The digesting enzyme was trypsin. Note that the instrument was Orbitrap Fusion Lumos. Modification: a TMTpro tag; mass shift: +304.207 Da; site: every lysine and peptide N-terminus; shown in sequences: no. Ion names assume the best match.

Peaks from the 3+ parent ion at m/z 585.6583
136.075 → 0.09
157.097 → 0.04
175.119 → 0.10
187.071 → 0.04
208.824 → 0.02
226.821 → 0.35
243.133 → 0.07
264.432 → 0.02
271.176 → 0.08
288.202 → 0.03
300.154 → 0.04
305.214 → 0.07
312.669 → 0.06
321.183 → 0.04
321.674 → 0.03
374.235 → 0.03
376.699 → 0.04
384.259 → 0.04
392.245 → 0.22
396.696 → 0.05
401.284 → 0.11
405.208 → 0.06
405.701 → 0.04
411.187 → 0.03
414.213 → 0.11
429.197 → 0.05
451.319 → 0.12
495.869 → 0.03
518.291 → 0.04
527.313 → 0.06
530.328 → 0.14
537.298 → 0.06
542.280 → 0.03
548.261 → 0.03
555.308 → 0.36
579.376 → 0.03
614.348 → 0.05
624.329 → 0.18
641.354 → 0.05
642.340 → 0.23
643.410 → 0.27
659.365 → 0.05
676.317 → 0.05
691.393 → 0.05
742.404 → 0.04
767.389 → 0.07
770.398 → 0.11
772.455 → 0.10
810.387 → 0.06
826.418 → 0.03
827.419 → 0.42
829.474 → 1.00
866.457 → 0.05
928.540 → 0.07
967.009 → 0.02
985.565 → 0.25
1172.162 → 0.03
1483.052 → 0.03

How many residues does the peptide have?
A total of 13 residues.

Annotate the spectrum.
y1 +R = 175.119; y2 +L = 288.202; y3 +I = 401.284; y4 +E = 530.328; y5 +L = 643.410; y6 +E = 772.455; y7 +G = 829.474; y8 +V = 928.540; y9 +G = 985.565; b1 +S = 392.245; b2 +Y = 555.308; b3 +S = 642.340; b4 +Q = 770.398; b5 +G = 827.419; y2-17 = 271.176; y3-17 = 384.259; b2-18 = 537.298; b3-18 = 624.329; b5-17 = 810.387; a2 = 527.313; a3 = 614.348; a4 = 742.404; internal GV = 157.097; internal GE = 187.071; internal EL = 243.133; internal GEL = 300.154; internal GELE = 429.197; immonium Y = 136.075; tag ion = 305.214

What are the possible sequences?
SYSQGVGELEILR
Match confidence: 0.99

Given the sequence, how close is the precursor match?
A theoretical m/z of 585.6584 puts the error at -0.2 ppm.